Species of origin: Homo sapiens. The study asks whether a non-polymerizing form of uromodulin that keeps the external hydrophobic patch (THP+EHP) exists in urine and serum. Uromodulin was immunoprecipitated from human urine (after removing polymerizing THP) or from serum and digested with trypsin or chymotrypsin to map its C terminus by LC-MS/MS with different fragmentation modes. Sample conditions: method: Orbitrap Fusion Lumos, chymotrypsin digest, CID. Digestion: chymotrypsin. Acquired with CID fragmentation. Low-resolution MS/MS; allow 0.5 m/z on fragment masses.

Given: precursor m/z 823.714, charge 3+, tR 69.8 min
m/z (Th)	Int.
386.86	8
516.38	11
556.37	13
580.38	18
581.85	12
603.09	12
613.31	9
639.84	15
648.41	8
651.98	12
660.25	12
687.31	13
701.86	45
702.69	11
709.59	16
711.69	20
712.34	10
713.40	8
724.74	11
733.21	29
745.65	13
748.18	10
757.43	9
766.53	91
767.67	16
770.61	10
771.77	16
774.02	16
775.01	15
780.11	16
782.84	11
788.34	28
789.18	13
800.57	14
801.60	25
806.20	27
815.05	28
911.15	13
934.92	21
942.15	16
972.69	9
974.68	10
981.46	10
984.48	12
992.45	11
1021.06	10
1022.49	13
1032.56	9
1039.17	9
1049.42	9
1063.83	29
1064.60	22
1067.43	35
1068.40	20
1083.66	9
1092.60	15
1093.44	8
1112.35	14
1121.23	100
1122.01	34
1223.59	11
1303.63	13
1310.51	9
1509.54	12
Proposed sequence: KIKDAMIC[+57.0215]AGASGVSSC[+57.0215]MGDSGGPL, probability 0.99
Monoisotopic mass: 2468.1168 Da | Bonds covered: 15 of 24 | Protein: Chymotrypsinogen A (P00766) | Neutral mass: 2468.120 Da
Labelled peaks:
* 733.21 = y8
* 1067.43 = y11
* 1223.59 = y13
* 1310.51 = y14
* 1509.54 = y17
* 556.37 = b5
* 687.31 = b6
* 800.57 = b7
* 516.38 = b9++
* 580.38 = b11++
* 1303.63 = b13
* 701.86 = b14++
* 745.65 = b15++
* 934.92 = b18++
* 1063.83 = b21++
* 1092.60 = b22++
* 1121.23 = b23++
* 1049.42 = y11-H2O
* 1083.66 = b22-H2O++
* 780.11 = b16-H2O++ or b24+++
* 1068.40 = y11 13C